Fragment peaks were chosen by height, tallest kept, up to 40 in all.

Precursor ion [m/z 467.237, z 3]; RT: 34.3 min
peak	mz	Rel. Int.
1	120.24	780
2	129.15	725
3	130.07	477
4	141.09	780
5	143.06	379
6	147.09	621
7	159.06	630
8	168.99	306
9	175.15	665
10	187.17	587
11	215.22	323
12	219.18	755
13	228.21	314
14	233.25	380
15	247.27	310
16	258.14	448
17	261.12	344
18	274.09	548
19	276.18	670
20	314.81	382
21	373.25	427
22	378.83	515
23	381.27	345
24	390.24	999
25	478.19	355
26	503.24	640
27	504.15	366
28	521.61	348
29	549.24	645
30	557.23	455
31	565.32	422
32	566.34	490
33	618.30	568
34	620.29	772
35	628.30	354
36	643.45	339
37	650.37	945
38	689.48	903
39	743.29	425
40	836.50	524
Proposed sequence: ANGDHAAIFLNEK
How sure: firm
Theoretical neutral mass: 1398.6892 Da
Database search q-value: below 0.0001
Protein match: Superoxide dismutase [Mn] (sodA, A0R652)
Organism: Mycolicibacterium smegmatis
Precursor neutral mass: 1398.689 Da
Order not fixed by the main ion series: A1-A6, A7-I8
Peak assignments: {"Imm-F": 120.24, "y1-H2O": 129.15, "y1": 147.09, "a3": 215.22, "y2": 276.18, "y3": 390.24, "y4": 503.24, "b6": 566.34, "y5": 650.37}

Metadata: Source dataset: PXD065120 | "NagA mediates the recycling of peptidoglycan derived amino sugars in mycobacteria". Sample organism: Mycolicibacterium smegmatis. Conditions of this sample: material: whole cells; medium: Middlebrook 7H9; time: mid-exponential phase (OD600 0.8); genotype: nagA deletion mutant. Protein digestion was performed with trypsin. What were the spectra measured on? Orbitrap Fusion. MS2 resolution: low (0.5 m/z tolerance).